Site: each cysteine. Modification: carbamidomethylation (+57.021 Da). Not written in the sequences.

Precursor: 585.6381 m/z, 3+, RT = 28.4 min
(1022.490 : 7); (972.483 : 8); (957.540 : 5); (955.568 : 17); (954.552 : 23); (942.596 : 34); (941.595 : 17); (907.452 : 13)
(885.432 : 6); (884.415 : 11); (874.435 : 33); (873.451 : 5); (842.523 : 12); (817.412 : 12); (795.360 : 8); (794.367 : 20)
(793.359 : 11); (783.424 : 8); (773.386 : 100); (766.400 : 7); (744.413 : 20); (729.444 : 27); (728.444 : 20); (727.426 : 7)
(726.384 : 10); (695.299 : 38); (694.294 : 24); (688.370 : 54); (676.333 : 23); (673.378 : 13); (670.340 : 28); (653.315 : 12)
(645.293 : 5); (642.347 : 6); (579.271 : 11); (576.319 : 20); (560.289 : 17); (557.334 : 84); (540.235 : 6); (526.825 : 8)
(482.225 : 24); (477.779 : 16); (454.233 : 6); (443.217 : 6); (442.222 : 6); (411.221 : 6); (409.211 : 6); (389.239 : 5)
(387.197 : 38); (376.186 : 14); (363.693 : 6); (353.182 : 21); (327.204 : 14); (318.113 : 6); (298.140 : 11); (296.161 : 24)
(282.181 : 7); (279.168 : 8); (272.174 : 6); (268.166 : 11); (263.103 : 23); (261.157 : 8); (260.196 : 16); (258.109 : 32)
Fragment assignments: 773.39 -> y7+, 387.20 -> y7++, 670.34 -> b6+, 296.16 -> internal PPT, 676.33 -> y6+, 653.32 -> b6-NH3+, 884.42 -> y8-NH3+, 783.42 -> b7+, 972.48 -> y9+, 766.40 -> b7-NH3+, 443.22 -> internal AEEL, 442.22 -> y8-H2O++, 642.35 -> a6+, 540.24 -> b5-NH3+
Assignment: LNAEELIAQPPTEAMK 0.90
Molecular formula: C76H127N19O26S; Monoisotopic mass: 1753.8920 Da; Mass error: +0.2 ppm; Share of listed intensity explained: 26%; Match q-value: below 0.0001; Species: Myxococcus xanthus

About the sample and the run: Sample origin: Myxococcus xanthus DK 1622. Recorded for this sample: strain: DK1622 background; material: cells. The protease used was trypsin. Acquired on Orbitrap Exploris 480 with HCD.